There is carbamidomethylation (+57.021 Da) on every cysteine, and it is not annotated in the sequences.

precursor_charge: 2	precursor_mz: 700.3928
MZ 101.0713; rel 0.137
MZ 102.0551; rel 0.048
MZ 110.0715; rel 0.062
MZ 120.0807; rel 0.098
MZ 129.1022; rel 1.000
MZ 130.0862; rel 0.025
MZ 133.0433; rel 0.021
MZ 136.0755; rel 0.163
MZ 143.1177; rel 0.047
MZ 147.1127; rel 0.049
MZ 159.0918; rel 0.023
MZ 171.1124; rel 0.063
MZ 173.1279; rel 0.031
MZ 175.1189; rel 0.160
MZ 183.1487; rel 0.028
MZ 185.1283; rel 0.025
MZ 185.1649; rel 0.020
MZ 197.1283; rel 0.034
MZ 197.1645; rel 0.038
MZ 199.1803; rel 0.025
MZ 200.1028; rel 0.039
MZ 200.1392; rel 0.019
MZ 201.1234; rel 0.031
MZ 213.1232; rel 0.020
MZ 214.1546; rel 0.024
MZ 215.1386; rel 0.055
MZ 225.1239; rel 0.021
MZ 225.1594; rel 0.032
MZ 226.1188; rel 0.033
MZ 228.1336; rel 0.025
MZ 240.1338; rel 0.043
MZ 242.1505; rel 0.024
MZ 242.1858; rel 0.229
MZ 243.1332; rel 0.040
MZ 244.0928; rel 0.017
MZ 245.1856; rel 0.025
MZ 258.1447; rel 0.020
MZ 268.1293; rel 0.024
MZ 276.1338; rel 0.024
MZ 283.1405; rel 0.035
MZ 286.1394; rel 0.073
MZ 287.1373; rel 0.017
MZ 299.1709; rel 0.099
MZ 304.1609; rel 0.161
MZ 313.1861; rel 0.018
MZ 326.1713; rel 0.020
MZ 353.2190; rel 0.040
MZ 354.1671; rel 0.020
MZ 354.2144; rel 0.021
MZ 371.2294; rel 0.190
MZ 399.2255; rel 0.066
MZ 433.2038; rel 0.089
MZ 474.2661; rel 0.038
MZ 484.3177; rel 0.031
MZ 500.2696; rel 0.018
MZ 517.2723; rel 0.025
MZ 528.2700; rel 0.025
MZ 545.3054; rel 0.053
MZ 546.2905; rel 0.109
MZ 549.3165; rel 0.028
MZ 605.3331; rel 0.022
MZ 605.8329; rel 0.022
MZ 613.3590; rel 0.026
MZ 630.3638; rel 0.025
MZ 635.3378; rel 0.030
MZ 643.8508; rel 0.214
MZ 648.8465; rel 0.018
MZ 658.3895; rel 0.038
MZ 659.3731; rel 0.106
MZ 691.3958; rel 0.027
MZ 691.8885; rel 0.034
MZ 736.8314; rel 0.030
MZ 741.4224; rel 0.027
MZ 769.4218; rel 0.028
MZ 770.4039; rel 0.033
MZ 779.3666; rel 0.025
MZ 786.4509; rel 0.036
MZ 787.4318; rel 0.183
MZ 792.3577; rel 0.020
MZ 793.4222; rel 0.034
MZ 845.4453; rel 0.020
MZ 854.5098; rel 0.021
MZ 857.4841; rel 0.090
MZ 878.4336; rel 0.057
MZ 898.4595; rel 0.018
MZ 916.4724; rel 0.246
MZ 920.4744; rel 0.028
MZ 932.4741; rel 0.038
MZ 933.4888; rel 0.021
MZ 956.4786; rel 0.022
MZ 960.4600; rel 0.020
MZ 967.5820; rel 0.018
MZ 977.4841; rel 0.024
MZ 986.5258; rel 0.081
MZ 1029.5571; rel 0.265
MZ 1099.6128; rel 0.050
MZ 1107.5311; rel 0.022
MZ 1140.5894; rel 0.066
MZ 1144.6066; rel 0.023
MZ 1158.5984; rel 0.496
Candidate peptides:
* LKELEQLLEER (confident, 99%)
PTMs: none
Elemental formula: C61H106N16O21
Calculated mass: 1398.7718 Da
Intensity explained: 49%
Cleavages seen: 10 of 10
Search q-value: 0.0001
Protein: Uncharacterized protein (GL50803_0017249, A8BAF5)
Residues: 897-907
Organism: Giardia intestinalis
Residues whose order the peaks leave open: none
Marked peaks: 1158.60 (y(9)), 1029.56 (y(8)), 916.47 (y(7)), 242.19 (b(2)), 643.85 (y(10)(2+)), 371.23 (b(3)), 787.43 (y(6)), 304.16 (y(2)), 175.12 (y(1)), 101.07 (immonium Q), 546.29 (y(4)), 659.37 (y(5)), 433.20 (y(3)), 1140.59 (y(9)-H2O), 215.14 (internal EL-CO), 102.06 (immonium E), 240.13 (internal KE-H2O), 353.22 (b(3)-H2O), 243.13 (internal EL), 770.40 (y(6)-NH3), 225.16 (b(2)-NH3), 484.32 (b(4)), 635.34 (y(10)-NH3(2+)), 769.42 (y(6)-H2O), 613.36 (b(5)), 242.15 (internal QL), 214.15 (internal QL-CO), 225.12 (internal EL-H2O), 258.14 (internal KE), 967.58 (b(8)), 500.27 (internal KELE), 898.46 (y(7)-H2O), 287.14 (y(2)-NH3)

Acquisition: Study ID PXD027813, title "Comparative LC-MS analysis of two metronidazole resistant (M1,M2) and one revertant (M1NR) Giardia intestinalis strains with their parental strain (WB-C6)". The sample was taken from Giardia lamblia ATCC 50803. Recorded for this sample: material: trophozoite cells; medium: TYI-S-33; strain: WB-C6; genotype: parental, metronidazole sensitive. Protein cleavage by trypsin. Instrument = Q Exactive Plus; fragmentation = HCD.